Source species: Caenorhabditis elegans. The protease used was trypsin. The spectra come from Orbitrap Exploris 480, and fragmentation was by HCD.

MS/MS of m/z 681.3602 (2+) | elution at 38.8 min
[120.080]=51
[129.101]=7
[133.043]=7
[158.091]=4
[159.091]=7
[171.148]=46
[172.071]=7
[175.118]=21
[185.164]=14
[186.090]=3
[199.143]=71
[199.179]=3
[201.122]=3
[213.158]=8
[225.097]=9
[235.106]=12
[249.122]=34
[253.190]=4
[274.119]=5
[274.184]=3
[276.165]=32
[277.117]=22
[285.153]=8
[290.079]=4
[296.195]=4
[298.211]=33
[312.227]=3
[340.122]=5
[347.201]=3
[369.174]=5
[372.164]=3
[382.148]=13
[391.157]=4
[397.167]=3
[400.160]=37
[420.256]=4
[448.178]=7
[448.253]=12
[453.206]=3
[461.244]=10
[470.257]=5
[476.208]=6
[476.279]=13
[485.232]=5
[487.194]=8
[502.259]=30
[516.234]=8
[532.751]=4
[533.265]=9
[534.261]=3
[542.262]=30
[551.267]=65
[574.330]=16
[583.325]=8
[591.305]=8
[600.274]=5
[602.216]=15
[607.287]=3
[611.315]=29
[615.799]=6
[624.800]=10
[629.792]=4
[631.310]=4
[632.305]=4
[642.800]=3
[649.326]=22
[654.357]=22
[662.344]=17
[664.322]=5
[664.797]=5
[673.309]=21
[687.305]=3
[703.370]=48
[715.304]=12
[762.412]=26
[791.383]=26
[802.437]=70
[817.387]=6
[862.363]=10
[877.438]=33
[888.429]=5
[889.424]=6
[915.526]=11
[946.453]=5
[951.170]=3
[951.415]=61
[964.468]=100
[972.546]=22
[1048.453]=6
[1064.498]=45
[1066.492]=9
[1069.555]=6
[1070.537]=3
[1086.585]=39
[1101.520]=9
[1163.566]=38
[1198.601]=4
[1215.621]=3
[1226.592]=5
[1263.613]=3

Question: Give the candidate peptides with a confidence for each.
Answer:
* VVVLC[+57.0215]EADSLTR: confident

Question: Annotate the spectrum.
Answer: 199.143 = b2, 951.415 = y8, 171.148 = a2, 1064.498 = y9, 1163.566 = y10, 298.211 = b3, 276.165 = y2, 791.383 = y7, 175.118 = y1, 662.344 = y6, 476.279 = y4, 591.305 = y5, 133.043 = immonium C(cam), 476.208 = y8 2+, 532.751 = y9 2+, 158.091 = y1-NH3, 312.227 = internal VVL

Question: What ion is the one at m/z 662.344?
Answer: At m/z 662.344 the ion is y6, which denotes the last 6 residues (ADSLTR), charge 1+.